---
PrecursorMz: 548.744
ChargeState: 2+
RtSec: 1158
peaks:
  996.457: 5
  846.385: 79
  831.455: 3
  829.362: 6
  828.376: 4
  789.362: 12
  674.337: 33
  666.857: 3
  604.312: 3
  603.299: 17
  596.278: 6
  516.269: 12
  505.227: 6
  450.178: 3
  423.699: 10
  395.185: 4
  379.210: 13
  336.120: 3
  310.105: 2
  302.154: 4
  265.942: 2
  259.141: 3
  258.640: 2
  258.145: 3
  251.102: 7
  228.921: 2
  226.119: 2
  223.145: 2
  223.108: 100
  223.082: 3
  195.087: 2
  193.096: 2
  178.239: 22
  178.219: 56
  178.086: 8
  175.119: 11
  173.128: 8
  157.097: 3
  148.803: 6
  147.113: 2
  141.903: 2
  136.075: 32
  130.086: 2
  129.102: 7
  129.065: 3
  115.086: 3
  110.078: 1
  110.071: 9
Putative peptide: SYGDASHGFR
Chance of being right: 99%
Competing matches: nothing close
Modified residues: none; Formula: C47H65N15O16; Calculated mass: 1095.4734 Da; Matched intensity: 68%; Bond coverage: 8 of 9; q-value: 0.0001; Observed mass: 1095.473 Da; Residues whose order the peaks leave open: G8-F9
Peak annotations:
mz,ion
175.119,y1
379.210,y3
516.269,y4
603.299,y5
302.154,y5++
674.337,y6
789.362,y7
395.185,y7++
846.385,y8
423.699,y8++
505.227,y9++
251.102,b2
828.376,y8-H2O
829.362,y8-NH3
223.108,a2
195.087,internal HG
336.120,internal YGD
110.071,H immonium
136.075,Y immonium

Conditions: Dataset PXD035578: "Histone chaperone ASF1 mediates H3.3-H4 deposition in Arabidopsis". The sample material stems from Arabidopsis thaliana. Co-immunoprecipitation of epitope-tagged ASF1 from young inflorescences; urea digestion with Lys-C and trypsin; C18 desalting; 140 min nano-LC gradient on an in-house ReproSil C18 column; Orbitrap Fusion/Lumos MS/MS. Proteins were digested with trypsin. The peptide ions were fragmented by HCD.